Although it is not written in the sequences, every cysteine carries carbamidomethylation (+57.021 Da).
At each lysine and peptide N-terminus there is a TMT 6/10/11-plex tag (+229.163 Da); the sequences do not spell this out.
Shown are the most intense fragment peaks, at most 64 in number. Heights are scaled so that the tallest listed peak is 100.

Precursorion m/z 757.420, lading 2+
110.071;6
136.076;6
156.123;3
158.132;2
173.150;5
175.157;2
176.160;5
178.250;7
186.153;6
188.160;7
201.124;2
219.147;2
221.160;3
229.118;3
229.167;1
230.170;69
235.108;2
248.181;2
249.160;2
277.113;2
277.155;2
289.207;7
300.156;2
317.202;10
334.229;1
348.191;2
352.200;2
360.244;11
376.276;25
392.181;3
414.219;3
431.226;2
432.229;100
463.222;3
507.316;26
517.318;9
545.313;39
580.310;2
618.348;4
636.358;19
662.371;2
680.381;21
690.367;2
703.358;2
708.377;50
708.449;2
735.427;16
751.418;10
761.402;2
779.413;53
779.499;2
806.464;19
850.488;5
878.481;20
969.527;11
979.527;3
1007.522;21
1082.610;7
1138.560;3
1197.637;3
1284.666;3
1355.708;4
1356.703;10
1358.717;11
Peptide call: SDLYAVEMK - 99%
Matched intensity: 85%; Backbone bonds with an ion: 8 of 8; From protein: Omega-amidase NIT2 (NIT2, Q9NQR4); Precursor neutral mass: 1512.825 Da; Order taken from the database: none
Ions assigned:
- y1, 376.276
- y2, 507.316
- y3, 636.358
- y4, 735.427
- y5, 806.464
- y6, 969.527
- y7, 1082.610
- y8, 1197.637
- b1, 317.202
- b2, 432.229
- b3, 545.313
- b4, 708.377
- b5, 779.413
- b6, 878.481
- b7, 1007.522
- b8, 1138.560
- y3-H2O, 618.348
- b2-H2O, 414.219
- b4-H2O, 690.367
- b5-H2O, 761.402
- a1, 289.207
- a3, 517.318
- a4, 680.381
- a5, 751.418
- a6, 850.488
- a7, 979.527
- int(DL-CO), 201.124
- int(DL), 229.118
- int(YA), 235.108
- int(LY-CO), 249.160
- int(LY), 277.155
- int(AVE), 300.156
- int(LYA), 348.191
- int(DLY), 392.181
- int(DLYA), 463.222
- imm. Y, 136.076
- whole tag, 230.170

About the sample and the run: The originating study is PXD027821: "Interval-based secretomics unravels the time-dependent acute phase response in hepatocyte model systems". This sample is of Homo sapiens origin. The study measures time-resolved protein secretion of the hepatocyte cell lines HepG2 and HepaRG after acute-phase stimulation with IL1b or IL6, using short serum-free collection windows over several days. It also tests ADAM and matrix metalloprotease inhibitors, such as TAPI-0, for their effect on cell surface shedding. Samples were multiplexed with TMT labels. Recorded for this sample: material: secretome (cell culture supernatant). Proteins were subjected to digestion with trypsin. The data come from Q Exactive.